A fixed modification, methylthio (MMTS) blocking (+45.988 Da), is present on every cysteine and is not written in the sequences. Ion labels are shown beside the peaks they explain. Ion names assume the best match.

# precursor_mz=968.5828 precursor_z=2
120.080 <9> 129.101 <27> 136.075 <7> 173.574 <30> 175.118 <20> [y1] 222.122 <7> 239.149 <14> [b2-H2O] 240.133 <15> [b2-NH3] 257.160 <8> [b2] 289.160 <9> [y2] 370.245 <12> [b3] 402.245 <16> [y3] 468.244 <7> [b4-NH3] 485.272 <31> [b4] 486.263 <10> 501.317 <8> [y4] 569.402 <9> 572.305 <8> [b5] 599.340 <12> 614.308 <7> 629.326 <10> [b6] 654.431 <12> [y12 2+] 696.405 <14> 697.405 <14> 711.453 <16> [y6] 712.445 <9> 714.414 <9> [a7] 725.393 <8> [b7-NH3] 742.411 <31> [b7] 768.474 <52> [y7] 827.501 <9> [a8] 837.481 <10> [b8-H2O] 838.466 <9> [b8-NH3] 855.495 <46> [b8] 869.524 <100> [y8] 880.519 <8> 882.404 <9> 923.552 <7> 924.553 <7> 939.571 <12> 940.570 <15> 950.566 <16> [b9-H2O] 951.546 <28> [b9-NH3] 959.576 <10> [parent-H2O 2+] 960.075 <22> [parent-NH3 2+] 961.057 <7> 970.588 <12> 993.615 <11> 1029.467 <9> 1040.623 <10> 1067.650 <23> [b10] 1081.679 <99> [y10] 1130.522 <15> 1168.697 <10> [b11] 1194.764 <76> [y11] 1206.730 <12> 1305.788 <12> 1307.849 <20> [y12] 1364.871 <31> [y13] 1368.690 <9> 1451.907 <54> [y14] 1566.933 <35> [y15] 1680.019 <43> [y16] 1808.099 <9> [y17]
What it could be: {"KQLDSGLLLVTGPLVINR": "confident"}
Modifications: none
Molecular formula: C87H154N24O25
Explained intensity: 75%
Backbone bonds with an ion: 15 of 17
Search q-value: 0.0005
From protein: Large ribosomal subunit protein eL6 (Rpl6, P47911)
Position in protein: 174-191
Organism: Mus musculus
Precursor neutral mass: 1935.151 Da
Termini: one end was not made by the enzyme

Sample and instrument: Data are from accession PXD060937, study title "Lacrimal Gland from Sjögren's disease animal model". The analysed material came from Mus musculus. Experimental condition: material: lacrimal gland; strain: BALB/c; health: healthy control; time: 38 weeks of age; extract: urea lysate, S-Trap tryptic digest. Protease: trypsin. Fragmentation: HCD; instrument: Orbitrap Fusion ETD.